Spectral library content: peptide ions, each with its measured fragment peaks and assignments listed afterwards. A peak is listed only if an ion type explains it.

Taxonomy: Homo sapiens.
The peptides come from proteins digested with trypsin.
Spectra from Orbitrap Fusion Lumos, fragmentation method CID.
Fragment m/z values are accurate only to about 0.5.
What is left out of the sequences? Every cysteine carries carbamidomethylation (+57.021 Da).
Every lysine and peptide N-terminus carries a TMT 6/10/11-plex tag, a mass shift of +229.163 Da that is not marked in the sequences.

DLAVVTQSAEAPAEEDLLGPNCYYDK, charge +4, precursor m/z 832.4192
376.31/932 [y(1)]
414.94/1430 [b(6)^2+]
491.36/1609 [y(2)]
492.29/355 [y(2) M+1]
522.48/2937 [b(8)^2+]
529.43/1089 [b(3)]
558.01/1278 [b(9)^2+]
595.05/6767 [y(7)^2+]
622.41/3319 [b(10)^2+]
623.28/10000 [y(8)^2+]
628.46/4054 [b(4)]
629.38/1028 [b(4) M+1]
654.42/2350 [y(3)]
655.38/1252 [y(3) M+1]
658.15/5627 [b(11)^2+]
680.14/1390 [y(9)^2+]
727.53/6406 [b(5)]
728.48/1871 [b(5) M+1]
736.48/309 [y(10)^2+]
810.57/700 [b(6)-H2O]
817.57/875 [y(4)]
818.52/358 [y(4) M+1]
956.66/1924 [b(7)]
957.65/727 [b(7) M+1]
985.47/2323 [b(17)^2+]
1007.01/7067 [y(15)^2+]
1041.89/4309 [b(18)^2+]
1042.85/7101 [y(16)^2+]
1070.38/1778 [b(19)^2+]
1107.37/8746 [y(17)^2+]
1114.76/545 [b(9)]
1142.93/2584 [y(18)^2+]
1186.51/2424 [y(19)^2+]
1188.67/1232 [y(7)]
1189.62/960 [y(7) M+1]
1243.75/1542 [b(10)]
1244.70/1104 [b(10) M+1]
1245.61/3418 [y(8)]
1246.64/2185 [y(8) M+1]
1314.75/2462 [b(11)]
1315.75/1645 [b(11) M+1]
How sure: 0.99